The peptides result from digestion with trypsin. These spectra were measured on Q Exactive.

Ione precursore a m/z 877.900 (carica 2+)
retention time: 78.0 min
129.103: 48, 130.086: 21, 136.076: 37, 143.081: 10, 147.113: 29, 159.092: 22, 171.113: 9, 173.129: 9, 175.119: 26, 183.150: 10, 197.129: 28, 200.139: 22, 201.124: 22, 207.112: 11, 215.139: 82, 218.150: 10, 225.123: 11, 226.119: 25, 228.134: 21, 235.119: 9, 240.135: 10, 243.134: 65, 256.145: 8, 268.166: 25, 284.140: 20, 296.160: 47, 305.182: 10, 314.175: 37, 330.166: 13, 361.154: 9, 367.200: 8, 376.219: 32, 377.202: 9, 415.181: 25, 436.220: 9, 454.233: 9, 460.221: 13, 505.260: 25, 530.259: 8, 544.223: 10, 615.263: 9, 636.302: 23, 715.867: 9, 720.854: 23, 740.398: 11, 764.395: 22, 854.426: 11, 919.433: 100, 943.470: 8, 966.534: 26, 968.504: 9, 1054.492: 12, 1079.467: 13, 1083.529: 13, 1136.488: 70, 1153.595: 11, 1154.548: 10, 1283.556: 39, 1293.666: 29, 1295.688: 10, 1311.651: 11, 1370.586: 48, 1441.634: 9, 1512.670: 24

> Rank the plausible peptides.
1) ELAASFGC(+57.02)PWMEASAK, confident

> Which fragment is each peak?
{"y(1)-H2O": 129.103, "y(1)-NH3": 130.086, "int AA": 143.081, "y(1)": 147.113, "W immonium": 159.092, "y(2)-H2O": 200.139, "y(2)-NH3": 201.124, "a(2)": 215.139, "y(2)": 218.150, "b(2)-H2O": 225.123, "b(2)": 243.134, "int PW-CO": 256.145, "int PW": 284.140, "b(3)-H2O": 296.160, "y(3)": 305.182, "b(3)": 314.175, "b(4)-H2O": 367.200, "y(4)": 376.219, "int PWM": 415.181, "b(5)-H2O": 454.233, "y(8)^2": 460.221, "y(5)": 505.260, "int PWME": 544.223, "int PWMEA": 615.263, "y(6)": 636.302, "y(8)": 919.433, "y(9)": 1079.467, "y(10)": 1136.488, "y(11)": 1283.556, "y(12)": 1370.586, "y(13)": 1441.634, "y(14)": 1512.670}

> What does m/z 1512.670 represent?
m/z 1512.670 is due to y(14), that is, the last 14 residues (AASFGCPWMEASAK), charge 1+.